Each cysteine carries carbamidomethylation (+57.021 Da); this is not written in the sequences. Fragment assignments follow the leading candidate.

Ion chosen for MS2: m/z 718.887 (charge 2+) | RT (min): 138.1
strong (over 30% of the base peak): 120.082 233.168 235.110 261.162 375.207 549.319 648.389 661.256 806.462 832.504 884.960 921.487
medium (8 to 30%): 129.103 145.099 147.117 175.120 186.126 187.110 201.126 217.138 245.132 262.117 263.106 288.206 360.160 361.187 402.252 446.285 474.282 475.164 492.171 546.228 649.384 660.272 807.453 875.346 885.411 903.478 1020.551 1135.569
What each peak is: 832.504 y(7); 263.106 b(2) +DF; 492.171 b(4) +ND; 129.103 y(1)-H2O; 235.110 a(2); 120.082 imm F
Candidates:
  DFNDITNMLLLK [0.65]
  another sequence or form [0.35]
Observed mass: 1435.759 Da

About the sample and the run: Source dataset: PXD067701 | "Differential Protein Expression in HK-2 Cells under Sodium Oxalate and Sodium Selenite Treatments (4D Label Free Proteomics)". The specimen is from Homo sapiens. Sample details: strain: HK-2; material: cells. Digested with trypsin. For these measurements the instrument was Q Exactive and fragmentation was done by HCD.